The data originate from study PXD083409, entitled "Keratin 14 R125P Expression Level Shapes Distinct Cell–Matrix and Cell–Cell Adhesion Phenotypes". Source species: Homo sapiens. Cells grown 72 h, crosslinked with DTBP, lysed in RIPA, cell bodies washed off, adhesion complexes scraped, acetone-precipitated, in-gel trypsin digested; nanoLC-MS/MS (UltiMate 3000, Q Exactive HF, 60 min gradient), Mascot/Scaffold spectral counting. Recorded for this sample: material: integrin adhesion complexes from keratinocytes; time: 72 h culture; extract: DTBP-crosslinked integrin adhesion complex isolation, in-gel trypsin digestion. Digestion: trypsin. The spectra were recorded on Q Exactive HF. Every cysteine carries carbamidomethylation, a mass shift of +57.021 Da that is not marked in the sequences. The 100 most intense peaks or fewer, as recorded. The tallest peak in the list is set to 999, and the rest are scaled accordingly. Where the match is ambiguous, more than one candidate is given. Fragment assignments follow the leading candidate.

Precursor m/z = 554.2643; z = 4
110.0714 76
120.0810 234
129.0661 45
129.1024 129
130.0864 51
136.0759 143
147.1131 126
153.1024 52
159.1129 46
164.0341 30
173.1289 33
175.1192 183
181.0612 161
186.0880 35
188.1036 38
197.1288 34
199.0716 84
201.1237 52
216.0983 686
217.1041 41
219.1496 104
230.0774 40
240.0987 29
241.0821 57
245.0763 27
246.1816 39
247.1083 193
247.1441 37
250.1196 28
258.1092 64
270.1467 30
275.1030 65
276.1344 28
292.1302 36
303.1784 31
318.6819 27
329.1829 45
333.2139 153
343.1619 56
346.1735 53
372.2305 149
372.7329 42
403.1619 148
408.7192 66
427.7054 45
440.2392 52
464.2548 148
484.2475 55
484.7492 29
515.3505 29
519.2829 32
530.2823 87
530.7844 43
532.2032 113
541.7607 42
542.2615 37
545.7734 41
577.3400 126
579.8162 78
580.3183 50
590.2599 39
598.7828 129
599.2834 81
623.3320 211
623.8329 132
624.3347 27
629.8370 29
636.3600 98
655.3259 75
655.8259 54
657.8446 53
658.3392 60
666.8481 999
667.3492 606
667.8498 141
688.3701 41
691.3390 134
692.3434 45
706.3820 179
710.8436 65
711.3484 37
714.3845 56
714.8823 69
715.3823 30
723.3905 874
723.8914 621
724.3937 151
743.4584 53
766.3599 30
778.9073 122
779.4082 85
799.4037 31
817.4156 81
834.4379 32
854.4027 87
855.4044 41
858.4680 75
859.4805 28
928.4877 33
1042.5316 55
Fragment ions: immonium H at 110.0714; immonium F at 120.0810; immonium Y at 136.0759; y1 at 175.1192; a2 at 219.1496; b2 at 247.1441; y2 at 303.1784; y5²⁺ at 346.1735; y6²⁺ at 427.7054; y3 at 440.2392; y7²⁺ at 484.2475; y7²⁺+i at 484.7492; y8²⁺ at 541.7607; y8²⁺+i at 542.2615; y9²⁺ at 598.7828; y9²⁺+i at 599.2834; y10²⁺ at 655.3259; y10²⁺+i at 655.8259; y5 at 691.3390; y5+i at 692.3434; y11-NH3²⁺ at 710.8436; y11-NH3²⁺+i at 711.3484; y6 at 854.4027; y6+i at 855.4044
Peptide matches:
1. VFQGTDEQLNDLYHNHQR [99%]
Mods: none | Elemental formula: C95H140N30O32 | Theoretical neutral mass: 2213.0250 Da | Explained intensity: 18% | Bond coverage: 10 of 17 | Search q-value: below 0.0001 | Protein: DNA repair protein RAD50 (RAD50, Q92878) | Residues: 296-313 | Organism: Homo sapiens | Observed mass: 2213.028 Da